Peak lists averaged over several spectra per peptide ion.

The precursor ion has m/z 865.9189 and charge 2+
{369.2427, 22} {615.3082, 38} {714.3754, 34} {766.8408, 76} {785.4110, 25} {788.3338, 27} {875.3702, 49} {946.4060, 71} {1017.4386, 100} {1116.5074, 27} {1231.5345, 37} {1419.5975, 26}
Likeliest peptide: VVIGMDVAASEFYSDK - 99%
Molecular formula: C77H119N17O26S
Calculated mass: 1729.8233 Da
Bonds covered: 9 of 15
From protein: Enolase 2 (ENO2, P42895)
Position in protein: 246-261
Species: Zea mays
Interpreted peaks:
- y6, 788.3338
- y7, 875.3702
- y8, 946.4060
- y9, 1017.4386
- y10, 1116.5074
- y11, 1231.5345
- y13, 1419.5975
- y14++, 766.8408
- b4, 369.2427
- b6, 615.3082
- b7, 714.3754
- b8, 785.4110

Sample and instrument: Species of origin: Zea mays. The peptide ions were fragmented by CID.